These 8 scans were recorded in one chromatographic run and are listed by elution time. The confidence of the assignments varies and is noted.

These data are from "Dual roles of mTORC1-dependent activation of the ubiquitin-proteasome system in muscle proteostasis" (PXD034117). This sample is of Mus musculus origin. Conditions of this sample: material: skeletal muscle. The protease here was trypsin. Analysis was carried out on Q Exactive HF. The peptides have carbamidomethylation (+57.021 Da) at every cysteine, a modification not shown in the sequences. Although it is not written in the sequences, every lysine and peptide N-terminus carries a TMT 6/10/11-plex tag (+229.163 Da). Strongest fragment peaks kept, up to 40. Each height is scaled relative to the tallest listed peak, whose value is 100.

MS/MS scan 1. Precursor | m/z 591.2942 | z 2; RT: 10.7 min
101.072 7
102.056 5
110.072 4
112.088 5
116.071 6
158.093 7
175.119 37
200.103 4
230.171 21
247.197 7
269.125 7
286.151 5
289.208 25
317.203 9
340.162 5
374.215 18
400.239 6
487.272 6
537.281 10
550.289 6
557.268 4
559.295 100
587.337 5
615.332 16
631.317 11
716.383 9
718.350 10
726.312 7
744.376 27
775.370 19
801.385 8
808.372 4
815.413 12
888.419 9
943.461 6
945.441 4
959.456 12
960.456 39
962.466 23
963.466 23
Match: SM[+15.9949]SQEAQR
Estimated probability: 99%
Modifications: oxidation on M2; Mass error: +2.5 ppm; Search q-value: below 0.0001; Neutral mass: 1180.574 Da
Assigned peaks:
175.12,y1 +R
374.22,y3 +AQ
631.32,y5 +QE
718.35,y6 +S
317.20,b1 +S
808.37,b5
158.09,y1-NH3
286.15,y2-NH3
801.39,y7-CH4SO
400.24,b2-CH4SO
487.27,b3-CH4SO
615.33,b4-CH4SO
744.38,b5-CH4SO
815.41,b6-CH4SO
289.21,a1
559.30,prec-CH4SO++
101.07,imm Q
102.06,imm E
112.09,imm R-NH3
230.17,whole tag

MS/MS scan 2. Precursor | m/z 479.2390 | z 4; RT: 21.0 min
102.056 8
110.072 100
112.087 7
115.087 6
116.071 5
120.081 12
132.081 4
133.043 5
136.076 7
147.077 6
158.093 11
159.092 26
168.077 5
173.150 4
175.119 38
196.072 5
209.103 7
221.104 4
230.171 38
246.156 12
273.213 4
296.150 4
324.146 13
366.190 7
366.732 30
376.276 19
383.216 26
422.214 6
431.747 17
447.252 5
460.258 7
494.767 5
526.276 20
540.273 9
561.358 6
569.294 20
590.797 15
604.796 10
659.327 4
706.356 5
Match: KCDGCEHWHAR
Estimated probability: 99%
Modifications: only the fixed ones; Mass error: +4.1 ppm; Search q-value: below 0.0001; Protein match: Laminin subunit alpha-2 (Lama2, Q60675); Position in protein: 1552-1562; Taxon: Mus musculus; Neutral mass: 1912.927 Da
Assigned peaks:
175.12,y1 +R
246.16,y2 +A
383.22,y3 +H
569.29,y4 +W
706.36,y5 +H
431.75,b3++ +KCD
460.26,b4++ +G
540.27,b5++ +C
604.80,b6++ +E
158.09,y1-NH3
366.19,y3-NH3
209.10,int. HA
296.15,int. HW-CO
324.15,int. HW
102.06,imm E
110.07,imm H
112.09,imm R-NH3
133.04,imm C(cam)
159.09,imm W
230.17,whole tag

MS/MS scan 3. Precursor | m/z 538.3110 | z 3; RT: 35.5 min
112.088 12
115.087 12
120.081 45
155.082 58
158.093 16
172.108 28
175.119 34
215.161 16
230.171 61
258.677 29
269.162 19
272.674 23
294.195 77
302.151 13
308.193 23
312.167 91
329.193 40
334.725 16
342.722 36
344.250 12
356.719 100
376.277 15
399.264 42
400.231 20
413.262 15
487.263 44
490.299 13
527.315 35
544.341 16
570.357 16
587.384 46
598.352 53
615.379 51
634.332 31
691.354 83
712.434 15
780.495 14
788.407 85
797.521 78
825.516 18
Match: RASAPLPGFSAPGR
Estimated probability: 99%
Modifications: only the fixed ones; Mass error: +3.9 ppm; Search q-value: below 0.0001; Protein match: Heat shock protein beta-6 (Hspb6, Q5EBG6); Position in protein: 14-27; Taxon: Mus musculus; Neutral mass: 1611.911 Da
Assigned peaks:
175.12,y1 +R
329.19,y3 +PG
400.23,y4 +A
487.26,y5 +S
634.33,y6 +F
691.35,y7 +G
788.41,y8 +P
544.34,b3 +RAS
272.67,b3++
615.38,b4 +A
308.19,b4++
712.43,b5 +P
356.72,b5++
825.52,b6 +L
413.26,b6++
490.30,b8++ +PG
158.09,y1-NH3
312.17,y3-NH3
527.32,b3-NH3
598.35,b4-NH3
587.38,a4
797.52,a6
155.08,int. PG
302.15,int. PGF
112.09,imm R-NH3
120.08,imm F
230.17,whole tag

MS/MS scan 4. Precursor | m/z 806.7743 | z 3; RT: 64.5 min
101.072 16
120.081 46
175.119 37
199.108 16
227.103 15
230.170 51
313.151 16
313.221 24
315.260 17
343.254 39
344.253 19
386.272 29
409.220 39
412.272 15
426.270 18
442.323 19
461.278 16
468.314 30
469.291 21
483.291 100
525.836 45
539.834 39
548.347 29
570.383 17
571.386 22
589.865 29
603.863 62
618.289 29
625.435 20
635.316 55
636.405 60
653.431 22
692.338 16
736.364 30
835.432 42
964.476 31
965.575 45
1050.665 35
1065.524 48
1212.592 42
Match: RVPAPTNLQFTEVTPESFR
Estimated probability: 99%
Modifications: only the fixed ones; Mass error: +4.3 ppm; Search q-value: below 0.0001; Protein match: Collagen alpha-1(XII) chain (Col12a1, Q60847); Position in protein: 1654-1672; Taxon: Mus musculus; Neutral mass: 2417.301 Da
Assigned peaks:
175.12,y1 +R
409.22,y3 +SF
635.32,y5 +PE
736.36,y6 +T
835.43,y7 +V
964.48,y8 +E
1065.52,y9 +T
1212.59,y10 +F
386.27,b1 +R
653.43,b4 +VPA
426.27,b6++ +PT
965.58,b7 +N
483.29,b7++
539.83,b8++ +L
603.86,b9++ +Q
618.29,y5-NH3
468.31,b2-NH3
636.41,b4-NH3
625.44,a4
199.11,int. PT
227.10,int. PE
313.15,int. PTN
101.07,imm Q
120.08,imm F
230.17,whole tag

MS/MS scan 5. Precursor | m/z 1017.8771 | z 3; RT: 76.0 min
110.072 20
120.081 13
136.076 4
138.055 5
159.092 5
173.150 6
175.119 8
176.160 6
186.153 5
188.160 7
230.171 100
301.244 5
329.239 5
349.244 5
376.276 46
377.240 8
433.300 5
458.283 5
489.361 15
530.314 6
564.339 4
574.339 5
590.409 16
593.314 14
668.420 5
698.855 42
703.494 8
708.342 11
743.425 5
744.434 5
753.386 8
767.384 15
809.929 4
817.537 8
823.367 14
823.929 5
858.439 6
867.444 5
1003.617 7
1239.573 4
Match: FTDDDKTDHLSWEWNLTIK
Estimated probability: 99%
Modifications: only the fixed ones; Mass error: +4.5 ppm; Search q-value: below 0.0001; Protein match: Rho GDP-dissociation inhibitor 1 (Arhgdia, Q99PT1); Position in protein: 181-199; Taxon: Mus musculus; Neutral mass: 3050.609 Da
Assigned peaks:
376.28,y1 +K
489.36,y2 +I
590.41,y3 +T
703.49,y4 +L
817.54,y5 +N
1003.62,y6 +W
377.24,b1 +F
593.31,b3 +TD
708.34,b4 +D
823.37,b5 +D
698.86,b8++ +KTD
767.38,b9++ +H
823.93,b10++ +L
867.44,b11++ +S
858.44,b11-H2O++
349.24,a1
574.34,int. DKT
110.07,imm H
120.08,imm F
159.09,imm W
230.17,whole tag

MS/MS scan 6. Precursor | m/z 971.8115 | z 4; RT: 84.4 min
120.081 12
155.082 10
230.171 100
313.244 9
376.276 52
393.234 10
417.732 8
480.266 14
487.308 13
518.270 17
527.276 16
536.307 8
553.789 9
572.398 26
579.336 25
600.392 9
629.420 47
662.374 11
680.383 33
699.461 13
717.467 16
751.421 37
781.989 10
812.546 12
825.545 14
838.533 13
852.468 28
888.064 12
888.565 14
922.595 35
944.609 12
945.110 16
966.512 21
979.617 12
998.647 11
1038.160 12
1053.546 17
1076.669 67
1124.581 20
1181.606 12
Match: YSVTATNSAGTATENLSVIVLEKPGPPVGPVK
Estimated probability: 99%
Modifications: only the fixed ones; Mass error: +6.5 ppm; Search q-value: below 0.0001; Protein match: Titin (Ttn, A2ASS6); Position in protein: 26171-26202; Taxon: Mus musculus; Neutral mass: 3883.217 Da
Assigned peaks:
376.28,y1 +K
572.40,y3 +PV
629.42,y4 +G
825.55,y6 +PV
922.60,y7 +P
979.62,y8 +G
1076.67,y9 +P
717.47,y10++ +K
781.99,y11++ +E
838.53,y12++ +L
888.06,y13++ +V
944.61,y14++ +I
393.23,b1 +Y
480.27,b2 +S
579.34,b3 +V
680.38,b4 +T
751.42,b5 +A
852.47,b6 +T
966.51,b7 +N
1053.55,b8 +S
1124.58,b9 +A
1181.61,b10 +G
662.37,b4-H2O
155.08,int. PG
487.31,int. EK
600.39,int. LEK
699.46,int. VLEK
230.17,whole tag
888.57,y13++ iso1
945.11,y14++ iso1

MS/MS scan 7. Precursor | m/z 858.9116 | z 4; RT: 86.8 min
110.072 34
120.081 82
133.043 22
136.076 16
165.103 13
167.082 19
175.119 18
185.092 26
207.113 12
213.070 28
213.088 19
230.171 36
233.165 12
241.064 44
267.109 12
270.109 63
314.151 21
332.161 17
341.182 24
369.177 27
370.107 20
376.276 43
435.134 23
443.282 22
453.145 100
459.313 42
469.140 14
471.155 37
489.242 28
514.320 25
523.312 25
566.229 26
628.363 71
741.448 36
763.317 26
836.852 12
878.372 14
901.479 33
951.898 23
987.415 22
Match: AAAANLCPGDVILAIDGFGTESM[+15.9949]THADAQDR
Estimated probability: 60%
Neutral mass: 3431.617 Da
Assigned peaks:
175.12,y1 +R
489.24,y4 +AQD
443.28,b3 +AAA
514.32,b4 +A
628.36,b5 +N
741.45,b6 +L
901.48,b7 +C
270.11,int. PGD
369.18,int. PGDV
110.07,imm H
120.08,imm F
133.04,imm C(cam)
230.17,whole tag

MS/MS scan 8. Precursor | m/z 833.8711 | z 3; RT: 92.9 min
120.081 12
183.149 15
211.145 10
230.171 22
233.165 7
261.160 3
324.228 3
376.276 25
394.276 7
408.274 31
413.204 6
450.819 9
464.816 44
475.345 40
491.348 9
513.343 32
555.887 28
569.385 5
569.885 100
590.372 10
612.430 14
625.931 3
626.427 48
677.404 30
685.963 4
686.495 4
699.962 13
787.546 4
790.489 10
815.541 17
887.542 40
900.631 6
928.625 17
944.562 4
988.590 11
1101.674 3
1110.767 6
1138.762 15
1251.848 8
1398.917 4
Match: VKELPLIFITPLSDVK
Estimated probability: 99%
Modifications: only the fixed ones; Mass error: +8.7 ppm; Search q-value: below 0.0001; Protein match: Titin (Ttn, A2ASS6); Position in protein: 13624-13639; Taxon: Mus musculus; Neutral mass: 2498.591 Da
Assigned peaks:
376.28,y1 +K
475.35,y2 +V
590.37,y3 +D
677.40,y4 +S
790.49,y5 +L
887.54,y6 +P
988.59,y7 +T
1101.67,y8 +I
686.50,b2 +VK
815.54,b3 +E
408.27,b3++
928.63,b4 +L
464.82,b4++
513.34,b5++ +P
1138.76,b6 +L
569.89,b6++
1251.85,b7 +I
626.43,b7++
1398.92,b8 +F
699.96,b8++
787.55,a3
900.63,a4
1110.77,a6
183.15,int. LP-CO
211.15,int. LP
233.17,int. IF-CO
261.16,int. IF
324.23,int. LPL
413.20,int. PLSD
120.08,imm F
230.17,whole tag